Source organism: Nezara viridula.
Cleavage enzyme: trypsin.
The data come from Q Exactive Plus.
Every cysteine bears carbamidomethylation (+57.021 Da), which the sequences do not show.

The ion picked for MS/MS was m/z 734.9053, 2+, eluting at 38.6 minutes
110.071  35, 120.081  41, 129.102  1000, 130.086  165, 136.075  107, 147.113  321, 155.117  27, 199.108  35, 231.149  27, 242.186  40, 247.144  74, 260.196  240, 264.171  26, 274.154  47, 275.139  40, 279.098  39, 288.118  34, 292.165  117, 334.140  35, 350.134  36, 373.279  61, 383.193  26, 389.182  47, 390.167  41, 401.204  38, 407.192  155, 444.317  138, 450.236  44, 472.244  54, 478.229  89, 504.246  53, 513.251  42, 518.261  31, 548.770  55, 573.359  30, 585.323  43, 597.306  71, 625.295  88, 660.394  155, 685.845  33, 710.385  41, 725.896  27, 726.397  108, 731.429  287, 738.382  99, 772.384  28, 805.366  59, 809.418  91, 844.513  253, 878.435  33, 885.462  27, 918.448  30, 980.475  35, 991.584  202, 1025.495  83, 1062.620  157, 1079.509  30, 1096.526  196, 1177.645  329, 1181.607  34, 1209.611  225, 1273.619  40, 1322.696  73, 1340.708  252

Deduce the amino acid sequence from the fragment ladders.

Precursor m/z 734.9053, charge 2+, neutral mass 1467.796 Da.

y-ion ladder, read starting at the C-terminus, from H2O plus a proton (19.018):
y1 147.113: +128.095 = K
y2 260.196: +113.083 = L/I
y3 373.279: +113.083 = L/I
y4 444.317: +71.038 = A
y5 573.359: +129.042 = E
y6 660.394: +87.035 = S
y7 731.429: +71.035 = A
y8 844.513: +113.084 = L/I
y9 991.584: +147.071 = F
y10 1062.620: +71.036 = A
y11 1177.645: +115.025 = D
y12 1340.708: +163.063 = Y
From the end of the y ladder to the whole peptide (MH+): 128.10 = K

b series | from N-terminus | start H+ (1.007):
b2 292.165: +291.158 = a gap that could be K + Y
b3 407.192: +115.027 = D
b4 478.229: +71.037 = A
b5 625.295: +147.066 = F
b6 738.382: +113.087 = L/I
b7 809.418: +71.036 = A
b9 1025.495: +216.077 = a gap that could be D + T, or E + S
b10 1096.526: +71.031 = A
b11 1209.611: +113.085 = L/I
b12 1322.696: +113.085 = L/I
How far from the last b ion to MH+ minus water? 128.10 = K

Matched to KYDAFLASEALIK, 1467.797 Da calc. The steps do not tell L from I, so the letters chosen there are not shown by the ladders.

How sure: very strong
Ions assigned:
120.08 → imm F
129.10 → y1-H2O
130.09 → y1-NH3
136.08 → imm Y
147.11 → y1
242.19 → y2-H2O
260.20 → y2
264.17 → a2
274.15 → b2-H2O
275.14 → b2-NH3
279.10 → int. YD
288.12 → int. ASE
292.17 → b2
334.14 → int. DAF
350.13 → int. YDA
373.28 → y3
389.18 → b3-H2O
390.17 → b3-NH3
401.20 → int. LASE
407.19 → b3
444.32 → y4
450.24 → a4
478.23 → b4
504.25 → b9-H2O++
513.25 → b9++
548.77 → b10++
573.36 → y5
597.31 → a5
625.30 → b5
660.39 → y6
710.39 → a6
725.90 → p-H2O++
726.40 → p-NH3++
731.43 → y7
738.38 → b6
809.42 → b7
844.51 → y8
878.44 → b8-H2O
991.58 → y9
1025.50 → b9
1062.62 → y10
1079.51 → b10-NH3
1096.53 → b10
1177.65 → y11
1209.61 → b11
1322.70 → b12
1340.71 → y12